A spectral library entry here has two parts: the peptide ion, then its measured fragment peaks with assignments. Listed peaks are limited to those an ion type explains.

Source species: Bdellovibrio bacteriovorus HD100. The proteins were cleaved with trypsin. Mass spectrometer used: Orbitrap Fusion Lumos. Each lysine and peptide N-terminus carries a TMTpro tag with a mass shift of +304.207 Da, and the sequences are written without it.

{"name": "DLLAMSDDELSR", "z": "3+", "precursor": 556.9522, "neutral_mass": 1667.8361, "moz": [262.151, 305.215, 318.093, 358.207, 375.235, 420.240, 447.135, 504.277, 505.332, 533.324, 618.415, 619.302, 646.410, 689.455, 717.445, 734.331, 803.355, 821.361, 952.405, 1023.440], "int": [5, 7, 6, 5, 14, 54, 5, 25, 12, 100, 9, 32, 61, 8, 59, 23, 6, 63, 28, 18], "assignment": ["y(2)", "tag ion", "internal SDD", "y(3)-NH3", "y(3)", "b(1)", "internal SDDE", "y(4)", "a(2)", "b(2)", "a(3)", "y(5)", "b(3)", "a(4)", "b(4)", "y(6)", "y(7)-H2O", "y(7)", "y(8)", "y(9)"]}
Confidence: 99%

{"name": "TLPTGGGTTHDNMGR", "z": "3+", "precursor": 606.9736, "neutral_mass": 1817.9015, "moz": [232.140, 253.093, 363.181, 365.158, 378.266, 406.262, 415.682, 466.206, 477.223, 491.351, 494.715, 501.335, 519.346, 523.229, 551.737, 592.250, 600.971, 602.262, 641.781, 650.786, 671.849, 712.283, 717.446, 729.308, 774.468, 812.344, 830.355, 831.490, 888.511, 931.402, 988.426, 1045.448, 1084.454, 1090.609, 1102.468, 1186.496, 1203.517, 1282.558, 1300.568, 1413.645], "int": [3, 3, 3, 33, 3, 43, 11, 4, 39, 10, 5, 9, 100, 5, 11, 42, 8, 4, 5, 12, 3, 3, 8, 32, 4, 3, 22, 5, 8, 7, 9, 12, 4, 3, 26, 2, 15, 5, 28, 3], "assignment": ["y(2)", "internal HD", "y(3)", "y(6)++", "a(1)", "b(1)", "y(7)++", "y(8)++", "y(4)", "a(2)", "y(9)++", "b(2)-H2O", "b(2)", "y(10)++", "y(11)++", "y(5)", "precursor-H2O+++", "y(12)++", "y(13)-H2O++", "y(13)++", "b(11)++", "y(6)-NH3", "b(4)", "y(6)", "b(5)", "y(7)-H2O", "y(7)", "b(6)", "b(7)", "y(8)", "y(9)", "y(10)", "y(11)-H2O", "b(9)", "y(11)", "y(12)-NH3", "y(12)", "y(13)-H2O", "y(13)", "y(14)"]}
Confidence: 99%

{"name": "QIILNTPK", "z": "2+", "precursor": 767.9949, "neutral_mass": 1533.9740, "moz": [305.213, 405.277, 433.273, 451.320, 518.361, 546.356, 548.372, 631.446, 649.420, 659.440, 746.435, 758.989, 759.481, 763.461, 772.523, 858.571, 876.546, 886.567, 959.620, 969.609, 972.607, 987.613, 989.632, 1102.709], "int": [10, 8, 59, 12, 11, 55, 100, 7, 24, 61, 5, 6, 12, 27, 33, 4, 26, 30, 4, 5, 2, 29, 17, 9], "assignment": ["tag ion", "a(1)", "b(1)", "y(1)", "a(2)", "b(2)", "y(2)", "a(3)", "y(3)", "b(3)", "y(4)-NH3", "precursor-H2O++", "precursor-NH3++", "y(4)", "b(4)", "a(5)", "y(5)", "b(5)", "a(6)", "b(6)-H2O", "y(6)-NH3", "b(6)", "y(6)", "y(7)"]}
Confidence: 99%

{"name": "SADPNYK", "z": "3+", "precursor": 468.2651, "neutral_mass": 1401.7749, "moz": [136.076, 212.103, 305.214, 392.247, 404.730, 451.319, 463.283, 578.310, 614.384, 675.361, 711.399, 728.427, 789.406, 808.444], "int": [23, 9, 33, 20, 9, 79, 22, 100, 23, 6, 28, 5, 9, 9], "assignment": ["imm. Y", "internal PN", "tag ion", "b(1)", "y(4)-NH3++", "y(1)", "b(2)", "b(3)", "y(2)", "b(4)", "y(3)-NH3", "y(3)", "b(5)", "y(4)-NH3"]}
Confidence: 99%

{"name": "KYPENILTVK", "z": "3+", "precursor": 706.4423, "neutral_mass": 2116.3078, "moz": [305.214, 341.145, 369.261, 450.793, 451.320, 454.230, 550.387, 563.841, 620.862, 651.435, 677.404, 700.771, 733.946, 737.521, 764.519, 775.464, 784.470, 825.001, 834.008, 877.596, 991.646, 1217.743, 1240.721, 1353.803, 1380.804, 1466.886], "int": [17, 8, 17, 30, 70, 5, 32, 25, 100, 66, 59, 11, 36, 12, 43, 22, 19, 10, 4, 8, 9, 20, 9, 6, 10, 7], "assignment": ["tag ion", "internal PEN", "b(1)++", "b(2)++", "y(1)", "internal PENI", "y(2)", "b(4)++", "b(5)++", "y(3)", "b(6)++", "precursor-NH3+++", "b(7)++", "b(1)", "y(4)", "b(8)-H2O++", "b(8)++", "b(9)-H2O++", "b(9)++", "y(5)", "y(6)", "y(8)", "b(5)", "b(6)", "y(9)", "b(7)"]}
Confidence: 99%